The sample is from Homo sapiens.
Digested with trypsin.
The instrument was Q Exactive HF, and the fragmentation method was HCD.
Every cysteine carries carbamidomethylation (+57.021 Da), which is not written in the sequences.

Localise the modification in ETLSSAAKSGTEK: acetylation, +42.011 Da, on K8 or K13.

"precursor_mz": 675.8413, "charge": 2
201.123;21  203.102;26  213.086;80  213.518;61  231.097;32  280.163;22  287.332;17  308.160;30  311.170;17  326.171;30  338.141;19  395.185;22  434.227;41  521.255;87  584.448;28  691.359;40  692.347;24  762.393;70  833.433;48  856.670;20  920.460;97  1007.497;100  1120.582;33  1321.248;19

Modified at K8: ETLSSAAK[Acetyl]SGTEK. A modification at K8 accounts for y4 at 434.227 and y5 at 521.255, whereas one at K13 does not.

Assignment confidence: 99%
Fragment ions: int. LS at 201.123 | a2 at 203.102 | b2-H2O at 213.086 | b2 at 231.097 | b3-H2O at 326.171 | y4 at 434.227 | y5 at 521.255 | y6 at 691.359 | y7 at 762.393 | y8 at 833.433 | y9 at 920.460 | y10 at 1007.497 | y11 at 1120.582